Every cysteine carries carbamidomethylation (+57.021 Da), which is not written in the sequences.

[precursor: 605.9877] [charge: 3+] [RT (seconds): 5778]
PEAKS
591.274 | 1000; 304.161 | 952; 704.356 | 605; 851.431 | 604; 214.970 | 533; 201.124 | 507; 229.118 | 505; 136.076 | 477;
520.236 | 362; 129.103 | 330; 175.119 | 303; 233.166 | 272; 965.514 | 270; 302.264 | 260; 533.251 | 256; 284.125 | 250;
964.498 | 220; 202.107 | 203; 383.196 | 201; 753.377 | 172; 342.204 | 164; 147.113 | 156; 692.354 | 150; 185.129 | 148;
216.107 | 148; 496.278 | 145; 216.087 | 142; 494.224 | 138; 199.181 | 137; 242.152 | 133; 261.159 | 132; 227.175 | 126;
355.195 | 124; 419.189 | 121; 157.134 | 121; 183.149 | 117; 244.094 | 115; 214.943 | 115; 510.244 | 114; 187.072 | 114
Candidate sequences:
- DLIQPGEVLFIATDER (high, 99%)
Modifications: none
Elemental formula: C81H130N20O27
Mass error: -0.1 ppm
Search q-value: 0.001
Source protein: O-fucosyltransferase family protein (Esi_0078_0067, D8LT53)
Species: Ectocarpus siliculosus
Residues whose order the peaks leave open: D1-L2, Q4-E7
Marked peaks: 591.27 -> y5, 304.16 -> y2, 704.36 -> y6, 851.43 -> y7, 201.12 -> a2, 229.12 -> b2, 520.24 -> y4, 175.12 -> y1, 233.17 -> int(LF-28), 284.13 -> int(PGE), 964.50 -> y8, 753.38 -> b7, 342.20 -> b3, 185.13 -> int(IA), 496.28 -> int(PGEVL), 199.18 -> int(LI-28), 242.15 -> int(IQ), 261.16 -> int(LF), 227.18 -> int(LI), 419.19 -> y3, 157.13 -> int(IA-28), 187.07 -> int(GE)

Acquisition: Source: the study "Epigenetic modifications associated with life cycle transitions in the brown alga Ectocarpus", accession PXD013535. In terms of species, the sample is from Ectocarpus siliculosus. Peptides were generated by digestion with trypsin. The fragmentation method was HCD, and the measurements were made on Q Exactive HF-X.